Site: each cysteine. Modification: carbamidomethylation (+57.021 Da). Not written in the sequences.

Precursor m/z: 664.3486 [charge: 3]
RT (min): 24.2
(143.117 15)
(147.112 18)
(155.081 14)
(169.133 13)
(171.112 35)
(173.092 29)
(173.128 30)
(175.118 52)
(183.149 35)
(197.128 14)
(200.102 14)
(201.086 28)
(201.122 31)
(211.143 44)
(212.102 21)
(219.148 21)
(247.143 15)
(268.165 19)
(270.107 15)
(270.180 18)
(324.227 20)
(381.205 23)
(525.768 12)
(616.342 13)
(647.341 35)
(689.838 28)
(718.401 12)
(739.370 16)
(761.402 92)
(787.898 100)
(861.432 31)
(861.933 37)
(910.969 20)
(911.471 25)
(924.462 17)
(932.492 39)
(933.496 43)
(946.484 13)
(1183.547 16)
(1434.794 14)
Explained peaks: y1 +R at 175.118; y5 at 616.342; y8²⁺ +RYD at 525.768; y12²⁺ at 689.838; y13²⁺ +V at 739.370; y14²⁺ +P at 787.898; y15²⁺ +F at 861.432; y16²⁺ +V at 910.969; y17²⁺ +A at 946.484; b2 +VA at 171.112; b3 +V at 270.180; a2 at 143.117; y15²⁺ isotope at 861.933; y16²⁺ isotope at 911.471
Candidates: {"VAVFPVGVGDRYDEAQLR": "very high"}
Precursor mass error: -1.6 ppm | Share of listed intensity explained: 38% | Backbone bonds with an ion: 9 of 17 | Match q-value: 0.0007 | Source protein: von Willebrand factor (Vwf, Q8CIZ8) | Position in protein: 1820-1837 | Precursor neutral mass: 1990.024 Da | Residues whose order the peaks leave open: G7-D10, R11-D13, E14-L17

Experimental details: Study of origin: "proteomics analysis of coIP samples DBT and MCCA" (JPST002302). Sample from Mus musculus. The sample: genotype: wild type; treatment: anti-MCCA antibody pull-down. Peptides were generated by digestion with trypsin. Instrument and fragmentation method: Q Exactive, HCD.